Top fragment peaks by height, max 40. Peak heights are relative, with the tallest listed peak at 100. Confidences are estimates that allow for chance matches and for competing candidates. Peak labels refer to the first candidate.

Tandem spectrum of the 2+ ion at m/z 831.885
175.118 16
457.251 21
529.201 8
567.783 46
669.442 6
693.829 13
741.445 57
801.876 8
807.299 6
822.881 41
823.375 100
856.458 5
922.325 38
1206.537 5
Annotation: 175.118 y1+ +R; 457.251 y4+ +PAN; 741.445 y6+ +KR; 856.458 y7+ +D; 567.783 y9++ +YD; 693.829 y11++ +HD; 529.201 b4+; 807.299 b6+ +YD; 922.325 b7+ +D; 1206.537 b9+ +KR; 822.881 parent-H2O++; 823.375 parent-NH3++
Possible sequences:
1) FEHDYDDKRPANR, near certain, 99%
Molecular formula: C71H103N23O24
Intensity explained: 96%
Backbone bonds with an ion: 6 of 12
Protein: Metal-pseudopaline receptor CntO (PP_3155, Q88I46)
Location: 451-463
Taxon: Pseudomonas putida
Neutral mass: 1661.755 Da
Order taken from the database: F1-E2, H3-D4, Y5-D6, K8-R9, P10-N12

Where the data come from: Sample from Pseudomonas putida KT2440. Experimental condition: strain: PaW85 (KT2440 isogenic); material: whole cells; genotype: rluA deletion; medium: M9 glucose + casamino acids; time: mid-log phase. The peptides come from proteins digested with trypsin. The mass spectrometer used for acquisition was LTQ Orbitrap XL.